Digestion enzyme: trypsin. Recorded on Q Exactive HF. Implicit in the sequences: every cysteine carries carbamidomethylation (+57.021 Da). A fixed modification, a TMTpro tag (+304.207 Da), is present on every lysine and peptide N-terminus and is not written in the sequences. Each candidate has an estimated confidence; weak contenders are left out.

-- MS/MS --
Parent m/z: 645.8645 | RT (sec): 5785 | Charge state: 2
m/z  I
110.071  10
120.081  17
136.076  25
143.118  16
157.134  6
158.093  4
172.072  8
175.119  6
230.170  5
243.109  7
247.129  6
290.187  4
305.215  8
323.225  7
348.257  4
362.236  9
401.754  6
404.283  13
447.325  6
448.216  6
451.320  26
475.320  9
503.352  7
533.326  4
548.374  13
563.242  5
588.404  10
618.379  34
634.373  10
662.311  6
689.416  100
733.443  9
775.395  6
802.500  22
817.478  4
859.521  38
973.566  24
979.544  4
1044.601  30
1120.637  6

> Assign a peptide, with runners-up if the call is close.
* VVDALGNAID	near certain

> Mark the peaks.
247.13 is y2; 404.28 is b1; 503.35 is b2; 618.38 is b3; 689.42 is b4; 802.50 is b5; 859.52 is b6; 973.57 is b7; 1044.60 is b8; 172.07 is int(GN); 243.11 is int(GNA); 305.22 is intact tag

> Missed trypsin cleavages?
Count: 0.

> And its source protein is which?
ATP synthase F(1) complex subunit alpha, mitochondrial (Atp5f1a, P15999), residues 150 to 159; the same sequence is also encoded elsewhere (other genes: 1).

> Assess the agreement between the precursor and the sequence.
Error -0.6 ppm vs. calculated m/z 645.8649.